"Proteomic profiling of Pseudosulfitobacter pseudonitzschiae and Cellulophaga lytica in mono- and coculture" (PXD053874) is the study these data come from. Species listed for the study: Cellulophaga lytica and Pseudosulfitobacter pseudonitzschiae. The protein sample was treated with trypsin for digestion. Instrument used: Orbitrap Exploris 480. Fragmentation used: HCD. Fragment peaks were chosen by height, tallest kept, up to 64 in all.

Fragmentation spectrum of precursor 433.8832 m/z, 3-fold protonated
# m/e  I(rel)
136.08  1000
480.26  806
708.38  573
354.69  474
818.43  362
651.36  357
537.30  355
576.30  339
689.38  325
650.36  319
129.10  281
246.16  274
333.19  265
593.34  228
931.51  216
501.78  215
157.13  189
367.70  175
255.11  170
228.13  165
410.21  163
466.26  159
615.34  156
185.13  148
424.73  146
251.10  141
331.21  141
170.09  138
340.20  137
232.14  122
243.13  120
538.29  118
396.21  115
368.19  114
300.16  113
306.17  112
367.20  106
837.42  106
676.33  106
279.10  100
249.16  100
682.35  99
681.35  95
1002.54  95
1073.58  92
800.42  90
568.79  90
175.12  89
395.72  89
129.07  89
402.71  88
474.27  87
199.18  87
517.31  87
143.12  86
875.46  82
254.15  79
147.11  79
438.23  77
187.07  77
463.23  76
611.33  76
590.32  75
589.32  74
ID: YDALEPHIDAR (prob. 0.99)
Mods: none; Calculated monoisotopic mass: 1298.6255 Da; Precursor mass error: +1.7 ppm; Matched intensity: 29%; Bonds covered: 8 of 10; Taxon: Cellulophaga lytica; Residues whose order the peaks leave open: A3-L4, I8-D9
Explained peaks: y1 = 175.12; y2 = 246.16; y4 = 474.27; y5 = 611.33; y5^2+ = 306.17; y6 = 708.38; y6^2+ = 354.69; y7 = 837.42; y10^2+ = 568.79; b2 = 279.10; y7-H2O^2+ = 410.21; a2 = 251.10; internal-DAL = 300.16; imm(Y) = 136.08